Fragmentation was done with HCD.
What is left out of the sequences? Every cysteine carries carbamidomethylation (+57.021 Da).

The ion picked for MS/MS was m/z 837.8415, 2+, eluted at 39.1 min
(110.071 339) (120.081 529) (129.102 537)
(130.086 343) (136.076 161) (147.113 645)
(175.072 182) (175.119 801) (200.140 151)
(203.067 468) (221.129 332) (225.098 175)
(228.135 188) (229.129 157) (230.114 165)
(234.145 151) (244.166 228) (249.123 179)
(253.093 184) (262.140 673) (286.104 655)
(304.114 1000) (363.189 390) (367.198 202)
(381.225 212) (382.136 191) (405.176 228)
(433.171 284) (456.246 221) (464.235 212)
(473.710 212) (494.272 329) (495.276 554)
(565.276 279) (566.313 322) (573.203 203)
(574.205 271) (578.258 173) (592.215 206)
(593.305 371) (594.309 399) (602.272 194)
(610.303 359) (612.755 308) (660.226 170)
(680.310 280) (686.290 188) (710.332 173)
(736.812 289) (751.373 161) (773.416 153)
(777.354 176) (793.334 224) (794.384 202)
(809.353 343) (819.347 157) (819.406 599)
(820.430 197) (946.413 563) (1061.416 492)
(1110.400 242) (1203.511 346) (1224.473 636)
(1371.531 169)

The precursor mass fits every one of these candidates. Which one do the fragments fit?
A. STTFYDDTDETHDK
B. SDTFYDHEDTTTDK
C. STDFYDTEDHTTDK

Answer: B

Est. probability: 99%
Interpreted peaks: y1 147.113; y2 262.140; y3 363.189; y4 464.235; y6 680.310; y7 809.353; y7++ 405.176; y8 946.413; y8++ 473.710; y10++ 612.755; y11++ 686.290; y12++ 736.812; b2 203.067; b3 304.114; b9 1110.400; y1-H2O 129.102; y1-NH3 130.086; b3-H2O 286.104; b4-H2O 433.171; a2 175.072; int TF-CO 221.129; int DH-CO 225.098; int TF 249.123; int DH 253.093; int DHE 382.136; immonium H 110.071; immonium F 120.081; immonium Y 136.076